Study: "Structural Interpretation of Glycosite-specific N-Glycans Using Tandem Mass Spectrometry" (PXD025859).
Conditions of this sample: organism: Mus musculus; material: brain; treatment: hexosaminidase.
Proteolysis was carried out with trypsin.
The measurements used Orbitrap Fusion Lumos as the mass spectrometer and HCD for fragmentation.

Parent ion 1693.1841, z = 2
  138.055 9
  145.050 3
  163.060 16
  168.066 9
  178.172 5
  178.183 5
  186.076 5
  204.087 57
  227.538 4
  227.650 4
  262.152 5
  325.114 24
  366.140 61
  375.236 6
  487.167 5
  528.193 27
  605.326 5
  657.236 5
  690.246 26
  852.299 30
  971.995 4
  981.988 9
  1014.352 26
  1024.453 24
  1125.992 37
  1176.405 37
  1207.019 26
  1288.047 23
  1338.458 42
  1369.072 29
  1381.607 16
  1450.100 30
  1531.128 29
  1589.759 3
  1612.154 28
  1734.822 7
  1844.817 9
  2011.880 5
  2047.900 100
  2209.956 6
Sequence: DAMVGNYTC(cam)EVTELSR carrying about 1541 Da of N-glycan of unsettled composition 90%
Annotation:
262.15	y2
375.24	y3
605.33	y5
138.06	HexNAc fragment
168.07	HexNAc-2H2O
186.08	HexNAc-H2O
204.09	HexNAc
366.14	HexHexNAc
528.19	Hex2HexNAc
1024.45	Y1++
1125.99	Y2++
1207.02	Y3++
1288.05	Y4++
1369.07	Y5++
1844.82	Y0
2047.90	Y1